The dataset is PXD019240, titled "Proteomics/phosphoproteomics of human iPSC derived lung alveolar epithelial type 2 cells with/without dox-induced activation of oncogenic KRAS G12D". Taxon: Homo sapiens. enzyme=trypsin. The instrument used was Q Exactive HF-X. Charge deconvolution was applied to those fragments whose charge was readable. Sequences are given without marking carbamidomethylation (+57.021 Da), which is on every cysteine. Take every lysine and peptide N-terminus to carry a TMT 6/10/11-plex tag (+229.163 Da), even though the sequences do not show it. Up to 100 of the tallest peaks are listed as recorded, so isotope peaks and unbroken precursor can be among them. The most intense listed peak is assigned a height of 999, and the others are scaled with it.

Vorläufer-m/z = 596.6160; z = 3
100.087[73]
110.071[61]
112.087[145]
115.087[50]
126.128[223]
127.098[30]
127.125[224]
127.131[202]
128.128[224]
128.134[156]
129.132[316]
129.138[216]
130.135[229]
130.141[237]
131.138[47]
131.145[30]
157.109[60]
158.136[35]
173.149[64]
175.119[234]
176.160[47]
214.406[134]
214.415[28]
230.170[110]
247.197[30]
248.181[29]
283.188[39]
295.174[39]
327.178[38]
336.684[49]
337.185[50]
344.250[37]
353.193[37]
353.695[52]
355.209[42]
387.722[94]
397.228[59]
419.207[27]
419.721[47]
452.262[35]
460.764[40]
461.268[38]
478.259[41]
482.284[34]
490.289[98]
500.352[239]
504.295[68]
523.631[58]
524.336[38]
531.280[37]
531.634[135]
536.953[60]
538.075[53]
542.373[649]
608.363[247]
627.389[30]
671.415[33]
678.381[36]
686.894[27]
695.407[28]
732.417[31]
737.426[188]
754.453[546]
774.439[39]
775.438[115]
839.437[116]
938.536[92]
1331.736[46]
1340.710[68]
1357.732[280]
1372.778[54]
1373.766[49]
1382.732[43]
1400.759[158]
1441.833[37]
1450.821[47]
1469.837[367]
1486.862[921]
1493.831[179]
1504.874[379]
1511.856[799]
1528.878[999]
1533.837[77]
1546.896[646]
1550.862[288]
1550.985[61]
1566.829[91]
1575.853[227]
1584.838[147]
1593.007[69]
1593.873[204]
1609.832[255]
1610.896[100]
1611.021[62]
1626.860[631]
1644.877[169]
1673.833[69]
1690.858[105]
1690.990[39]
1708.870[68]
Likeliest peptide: RRET[Phospho]PS[Phospho]PRPM[Oxidation]R (highly likely, 90%)
PTMs: phosphorylation on T4, phosphorylation on S6 and oxidation on M10
Precursor error: -0.2 ppm
Matched intensity: 29%
Bonds covered: 5 of 10
Fragment matches: 112.087: Imm-R-NH3, 126.128: tag reporter, 127.125: tag reporter, 127.131: tag reporter, 128.128: tag reporter, 128.134: tag reporter, 129.132: tag reporter, 129.138: tag reporter, 130.135: tag reporter, 130.141: tag reporter, 131.138: tag reporter, 131.145: tag reporter, 157.109: y(1)-H2O, 175.119: y(1), 230.170: tag ion, 336.684: y(5)(2+), 355.209: y(3)-CH4SO, 419.207: y(3), 419.721: y(7)-H3PO4(2+), 542.373: b(2), 608.363: y(5)-CH4SO, 671.415: b(3), 754.453: b(4)-H3PO4